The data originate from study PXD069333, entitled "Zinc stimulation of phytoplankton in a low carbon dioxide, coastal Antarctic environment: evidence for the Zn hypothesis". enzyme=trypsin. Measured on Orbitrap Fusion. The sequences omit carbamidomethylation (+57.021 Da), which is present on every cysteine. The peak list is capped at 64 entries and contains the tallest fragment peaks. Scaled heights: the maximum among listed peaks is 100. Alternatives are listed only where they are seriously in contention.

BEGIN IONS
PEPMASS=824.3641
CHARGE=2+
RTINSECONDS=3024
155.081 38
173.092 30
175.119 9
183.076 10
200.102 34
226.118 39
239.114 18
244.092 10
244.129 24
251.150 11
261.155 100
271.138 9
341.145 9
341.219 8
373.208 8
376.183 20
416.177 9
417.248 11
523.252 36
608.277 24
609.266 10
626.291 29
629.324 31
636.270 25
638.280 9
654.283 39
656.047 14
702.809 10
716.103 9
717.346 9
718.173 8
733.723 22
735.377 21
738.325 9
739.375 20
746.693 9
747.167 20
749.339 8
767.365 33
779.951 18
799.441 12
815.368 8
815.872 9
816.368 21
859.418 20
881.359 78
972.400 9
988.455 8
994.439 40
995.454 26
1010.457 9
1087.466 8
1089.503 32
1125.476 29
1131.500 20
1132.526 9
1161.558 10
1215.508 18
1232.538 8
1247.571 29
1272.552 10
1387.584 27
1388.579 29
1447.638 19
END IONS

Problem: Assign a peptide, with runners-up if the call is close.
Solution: ATAGDTHLGGEDFSNR [90%]

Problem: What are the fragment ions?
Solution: 155.081 -> b(2)-H2O, 173.092 -> b(2), 175.119 -> y(1), 226.118 -> b(3)-H2O, 244.092 -> internal-AGD, 244.129 -> b(3), 416.177 -> b(5), 608.277 -> y(11)-NH3^2, 626.291 -> a(7), 636.270 -> b(7)-H2O, 638.280 -> y(5), 654.283 -> b(7), 702.809 -> y(13)^2, 738.325 -> y(14)^2, 739.375 -> a(8), 767.365 -> b(8), 815.368 -> prec-H2O^2, 815.872 -> prec-H2O^2+i, 1010.457 -> b(11), 1125.476 -> b(12), 1272.552 -> b(13), 1387.584 -> y(13)-NH3, 1388.579 -> y(13)-NH3+i
Likely co-fragmented peptide: AQAESATETEPDELR [z=2] - 200.102 -> b(2), 271.138 -> b(3), 629.324 -> y(5), 859.418 -> y(7), 988.455 -> y(8), 1089.503 -> y(9), 1247.571 -> y(11)